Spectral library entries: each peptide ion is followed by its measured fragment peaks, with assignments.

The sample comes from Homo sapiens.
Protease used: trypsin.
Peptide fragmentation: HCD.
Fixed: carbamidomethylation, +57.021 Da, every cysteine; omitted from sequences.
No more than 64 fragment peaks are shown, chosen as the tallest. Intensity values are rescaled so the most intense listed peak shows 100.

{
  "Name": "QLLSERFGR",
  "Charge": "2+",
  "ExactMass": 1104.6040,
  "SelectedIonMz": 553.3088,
  "peakList": [[112.087, 3, "immonium R-NH3"], [115.087, 1], [120.081, 1, "immonium F"], [129.066, 2], [141.066, 1], [157.108, 2, "y1-H2O"], [158.092, 3, "y1-NH3"], [169.133, 2], [172.107, 1], [175.119, 13, "y1"], [180.101, 4], [196.144, 16], [197.128, 15], [197.145, 2], [214.155, 17, "a2"], [215.138, 1], [224.139, 11, "b2-H2O"], [225.122, 4, "b2-NH3"], [232.140, 4, "y2"], [242.149, 8, "b2"], [244.129, 1], [268.158, 11, "y4(2+)"], [332.679, 1, "y5(2+)"], [337.224, 2, "b3-H2O"], [338.207, 5, "b3-NH3"], [355.232, 5, "b3"], [376.194, 2, "y6(2+)"], [379.207, 10, "y3"], [409.220, 1], [432.737, 4, "y7(2+)"], [454.973, 6], [464.967, 2], [466.251, 1, "b8(2+)"], [475.276, 1], [479.975, 2], [489.282, 2, "y8(2+)"], [493.281, 1], [514.287, 6], [518.283, 6, "y4-NH3"], [526.782, 2], [527.282, 2], [529.790, 1], [535.304, 8, "y4"], [535.790, 19], [544.303, 62, "p-H2O(2+)"], [544.798, 100, "p-NH3(2+)"], [595.284, 4], [604.318, 2], [647.327, 5, "y5-NH3"], [691.351, 10], [708.365, 6], [716.344, 2], [733.374, 1, "y6-H2O"], [734.357, 20, "y6-NH3"], [751.381, 4, "y6"], [804.436, 8], [846.467, 1], [847.442, 16, "y7-NH3"], [864.463, 6, "y7"], [913.474, 1], [931.506, 6, "b8"], [932.493, 5], [949.517, 5], [961.523, 1]]
}
Estimated confidence: near certain, 99%

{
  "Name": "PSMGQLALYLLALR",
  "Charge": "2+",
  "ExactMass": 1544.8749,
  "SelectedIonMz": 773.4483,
  "peakList": [[157.098, 18, "a2"], [159.693, 3], [167.082, 17, "b2-H2O"], [171.006, 3], [175.119, 7, "y1"], [185.094, 31, "b2"], [219.079, 3, "internal-SM"], [284.993, 3], [298.124, 20, "b3-H2O"], [316.134, 8, "b3"], [317.128, 9, "internal-MGQ"], [359.242, 21, "y3"], [389.964, 5], [390.181, 7], [430.213, 5, "internal-MGQL"], [472.326, 8, "y4"], [483.207, 8, "b5-H2O"], [484.195, 5], [501.215, 24, "b5"], [524.922, 4], [585.413, 17, "y5"], [586.309, 7, "a6"], [614.302, 20, "b6"], [657.343, 4, "a7"], [685.339, 7, "b7"], [748.473, 43, "y6"], [750.933, 5], [764.943, 5, "p-NH3(2+)"], [861.559, 52, "y7"], [920.225, 5], [932.595, 100, "y8"], [1045.681, 61, "y9"], [1173.736, 22, "y10"], [1230.761, 62, "y11"], [1300.665, 6], [1361.804, 24, "y12"], [1362.802, 24, "y12 iso1"], [1448.838, 19, "y13"], [1449.837, 27, "y13 iso1"]]
}
Estimated confidence: near certain, 99%

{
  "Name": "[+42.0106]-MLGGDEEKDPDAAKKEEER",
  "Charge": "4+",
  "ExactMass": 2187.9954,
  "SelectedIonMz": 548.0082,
  "peakList": [[112.076, 13], [129.102, 37], [172.115, 6], [173.074, 13], [175.119, 14, "y1"], [213.992, 4], [217.137, 35], [233.132, 23], [245.132, 5], [259.148, 4, "a2"], [287.142, 5, "b2"], [304.162, 24, "y2"], [313.025, 13], [317.021, 5], [355.163, 5, "internal-PDAA"], [391.537, 11, "y10(3+)"], [433.206, 6, "y3"], [445.240, 9, "y7(2+)"], [453.988, 6], [454.973, 36], [464.965, 4], [480.758, 30, "y8(2+)"], [494.759, 17], [501.271, 11], [514.488, 5], [527.739, 5], [532.008, 11], [532.258, 16], [532.504, 31], [532.753, 24], [552.598, 5], [555.239, 5], [561.932, 4], [562.252, 22, "y4"], [586.799, 100, "y10(2+)"], [600.797, 35], [607.315, 19], [610.621, 4], [629.291, 6, "b17(3+)"], [634.960, 41, "y17(3+)"], [642.967, 5], [644.304, 57], [644.628, 16], [644.815, 13], [648.636, 58], [658.316, 5], [665.325, 5], [672.655, 10, "y18(3+)"], [679.312, 4], [682.323, 12], [685.315, 4], [685.651, 6], [686.329, 27], [690.341, 23, "y5"], [708.357, 5, "y12(2+)"], [714.403, 6], [718.339, 13], [722.357, 11], [728.876, 5], [731.283, 12], [786.881, 4], [818.435, 6, "y6"], [960.520, 4], [1381.975, 4]]
}
Estimated confidence: near certain, 99%